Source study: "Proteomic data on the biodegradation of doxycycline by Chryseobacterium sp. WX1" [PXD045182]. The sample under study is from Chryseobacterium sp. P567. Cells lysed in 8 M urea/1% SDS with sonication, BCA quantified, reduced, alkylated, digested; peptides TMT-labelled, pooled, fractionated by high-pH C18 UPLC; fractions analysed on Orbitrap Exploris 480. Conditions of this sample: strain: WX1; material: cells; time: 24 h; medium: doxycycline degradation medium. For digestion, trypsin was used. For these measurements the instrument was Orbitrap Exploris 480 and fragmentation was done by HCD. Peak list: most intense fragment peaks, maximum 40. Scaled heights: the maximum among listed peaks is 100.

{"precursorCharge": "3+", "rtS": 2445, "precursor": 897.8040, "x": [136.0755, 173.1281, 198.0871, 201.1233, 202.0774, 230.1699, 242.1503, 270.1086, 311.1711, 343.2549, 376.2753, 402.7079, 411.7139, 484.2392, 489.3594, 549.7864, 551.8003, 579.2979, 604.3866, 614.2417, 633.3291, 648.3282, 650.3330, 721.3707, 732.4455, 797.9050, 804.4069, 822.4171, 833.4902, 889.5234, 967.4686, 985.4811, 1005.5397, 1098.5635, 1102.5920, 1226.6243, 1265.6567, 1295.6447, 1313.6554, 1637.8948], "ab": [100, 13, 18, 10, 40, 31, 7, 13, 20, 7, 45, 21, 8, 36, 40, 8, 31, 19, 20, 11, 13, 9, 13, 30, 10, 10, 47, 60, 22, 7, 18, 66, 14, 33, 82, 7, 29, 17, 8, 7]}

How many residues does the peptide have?
Peptide length = 20 residues.

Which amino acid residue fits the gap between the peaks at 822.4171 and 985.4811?
With a residue mass of 163.0633, tyrosine (Y) matches the gap of 163.0640.

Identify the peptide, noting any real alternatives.
(tmt)-YADAATYLQSIYPGDTQDIK(tmt)
Chance of being right: 99%

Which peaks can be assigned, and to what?
136.0755 → Imm-Y
173.1281 → SI-CO internal
201.1233 → SI internal
230.1699 → intact tag
242.1503 → LQ internal
270.1086 → PGD internal
376.2753 → y1
489.3594 → y2
551.8003 → y8^2
579.2979 → b3
604.3866 → y3
614.2417 → PGDTQD internal
633.3291 → y9^2
650.3330 → b4
721.3707 → b5
732.4455 → y4
804.4069 → b6-H2O
822.4171 → b6
833.4902 → y5
967.4686 → b7-H2O
985.4811 → b7
1005.5397 → y7
1098.5635 → b8
1102.5920 → y8
1226.6243 → b9
1265.6567 → y9
1295.6447 → b10-H2O
1313.6554 → b10

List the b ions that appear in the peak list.
b3, b4, b5, b6, b7, b8, b9 and b10.

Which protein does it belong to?
Tetratricopeptide repeat protein (EU348_20575, A0A411DSV3, Chryseobacterium indologenes), residues 39 to 58.

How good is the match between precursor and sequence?
With a calculated m/z of 897.8021, the error comes to +2.1 ppm.

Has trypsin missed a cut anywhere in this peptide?
It has none.